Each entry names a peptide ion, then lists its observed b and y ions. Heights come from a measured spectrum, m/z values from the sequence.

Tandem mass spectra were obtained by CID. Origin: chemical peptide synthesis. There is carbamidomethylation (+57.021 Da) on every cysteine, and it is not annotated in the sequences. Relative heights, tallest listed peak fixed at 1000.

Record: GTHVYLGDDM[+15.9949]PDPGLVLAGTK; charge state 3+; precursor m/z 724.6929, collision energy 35
296.135/10 (b3);
305.182/40 (y3);
376.219/50 (y4);
395.204/30 (b4);
422.203/20 (b8++);
428.269/330 (y9++);
479.717/80 (b9++);
489.303/110 (y5);
534.308/830 (y11++);
553.235/520 (b10++);
558.267/50 (b5);
588.372/170 (y6);
601.761/40 (b11++);
607.826/80 (y12++);
659.274/780 (b12++);
665.340/30 (y13++);
671.351/120 (b6);
701.456/60 (y7);
707.801/180 (b13++);
728.373/10 (b7);
736.312/10 (b14++);
751.364/70 (y15++);
758.477/80 (y8);
792.854/180 (b15++);
807.906/40 (y16++);
842.388/140 (b16++);
843.400/90 (b8);
855.530/1000 (y9);
889.438/70 (y17++);
898.930/80 (b17++);
934.448/110 (b18++);
938.972/20 (y18++);
958.427/110 (b9);
962.959/20 (b19++);
970.557/70 (y10);
1013.483/40 (b20++);
1067.609/560 (y11);
1105.462/550 (b10);
1317.542/90 (b12)

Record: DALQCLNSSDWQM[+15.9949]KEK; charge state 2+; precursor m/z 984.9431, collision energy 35
404.250/50 (y3);
551.286/150 (y4);
588.245/150 (b5);
679.344/100 (y5);
701.329/250 (b6);
771.340/150 (y12++);
815.372/100 (b7);
835.369/250 (y13++);
847.369/50 (b14++);
865.424/1000 (y6);
891.911/400 (y14++);
902.404/150 (b8);
911.890/50 (b15++);
927.430/700 (y15++);
1067.483/250 (y8);
1104.463/300 (b10);
1154.515/350 (y9);
1268.558/500 (y10);
1290.542/100 (b11);
1381.642/300 (y11);
1541.672/250 (y12);
1693.731/50 (b14)

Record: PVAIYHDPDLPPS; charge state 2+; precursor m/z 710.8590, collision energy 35
203.103/20 (y2);
300.155/500 (y3);
413.239/20 (y4);
544.313/20 (b5);
561.285/20 (b10++);
609.811/230 (b11++);
625.319/40 (y6);
658.338/30 (b12++);
681.372/30 (b6);
796.399/60 (b7);
877.405/10 (y8);
1008.479/50 (b9);
1040.468/30 (y9);
1121.563/1000 (b10);
1153.552/10 (y10);
1218.615/20 (b11);
1224.589/40 (y11)

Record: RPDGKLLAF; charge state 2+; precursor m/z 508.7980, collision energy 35
166.086/290 (y1);
213.608/10 (b4++);
237.123/60 (y2);
254.161/380 (b2);
277.656/30 (b5++);
296.197/20 (y5++);
334.198/20 (b6++);
350.207/10 (y3);
369.188/250 (b3);
382.221/20 (y7++);
390.740/90 (b7++);
426.259/1000 (b8++);
463.292/20 (y4);
554.305/50 (b5);
591.386/640 (y5);
648.408/170 (y6);
667.389/50 (b6);
763.435/220 (y7);
780.473/110 (b7);
851.510/50 (b8);
860.488/20 (y8)

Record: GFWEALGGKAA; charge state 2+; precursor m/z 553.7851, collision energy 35
161.092/40 (y2);
205.097/10 (b2);
289.187/50 (y3);
346.208/100 (y4);
391.176/40 (b3);
403.230/280 (y5);
451.740/170 (y9++);
473.743/300 (b9++);
509.261/1000 (b10++);
516.314/200 (y6);
520.219/120 (b4);
525.274/260 (y10++);
587.351/90 (y7);
591.256/150 (b5);
704.340/360 (b6);
716.394/80 (y8);
761.362/160 (b7);
818.383/100 (b8);
902.473/60 (y9);
946.478/650 (b9);
1017.515/230 (b10)

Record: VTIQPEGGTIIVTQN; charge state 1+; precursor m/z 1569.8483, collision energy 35
442.266/10 (b4);
574.320/20 (y5);
668.361/80 (b6);
782.404/20 (b8);
788.451/10 (y7);
845.473/10 (y8);
883.452/70 (b9);
902.494/70 (y9);
996.536/360 (b10);
1109.620/410 (b11);
1128.589/1000 (y11);
1208.688/540 (b12);
1256.648/200 (y12);
1309.736/160 (b13);
1369.732/90 (y13);
1437.795/460 (b14)

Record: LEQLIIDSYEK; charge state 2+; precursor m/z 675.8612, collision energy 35
243.134/150 (b2);
276.155/30 (y2);
371.193/270 (b3);
434.227/10 (y7++);
439.219/80 (y3);
484.277/380 (b4);
526.251/260 (y4);
554.798/280 (y9++);
597.361/680 (b5);
619.319/90 (y10++);
641.278/590 (y5);
710.445/320 (b6);
754.362/1000 (y6);
825.472/160 (b7);
867.446/550 (y7);
912.504/60 (b8);
980.530/290 (y8);
1075.567/20 (b9);
1108.589/320 (y9);
1204.610/90 (b10)

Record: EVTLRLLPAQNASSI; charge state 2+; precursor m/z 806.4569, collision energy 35
491.246/20 (y5);
599.351/20 (b5);
618.359/10 (b11++);
619.305/20 (y6);
653.878/60 (b12++);
692.401/20 (y13++);
697.394/70 (b13++);
712.435/50 (b6);
740.910/40 (b14++);
741.936/40 (y14++);
787.394/800 (y8);
825.519/1000 (b7);
900.479/40 (y9);
922.572/20 (b8);
993.609/40 (b9);
1013.563/10 (y10);
1121.668/60 (b10);
1235.711/20 (b11);
1306.748/30 (b12)

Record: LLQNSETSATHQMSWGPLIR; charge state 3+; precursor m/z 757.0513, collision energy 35
227.175/30 (b2);
355.234/50 (b3);
469.277/20 (b4);
498.340/80 (y4);
555.361/140 (y5);
556.309/70 (b5);
612.819/100 (y10++);
655.820/60 (b12++);
663.343/100 (y11++);
685.352/30 (b6);
698.861/100 (y12++);
721.341/120 (b13++);
741.441/100 (y6);
742.377/180 (y13++);
764.857/20 (b14++);
786.399/10 (b7);
792.901/260 (y14++);
828.473/170 (y7);
857.896/190 (b15++);
886.407/40 (b16++);
900.939/320 (y16++);
957.960/820 (y17++);
959.513/100 (y8);
1021.989/1000 (y18++);
1048.017/20 (b19++);
1078.531/50 (y19++);
1087.572/30 (y9)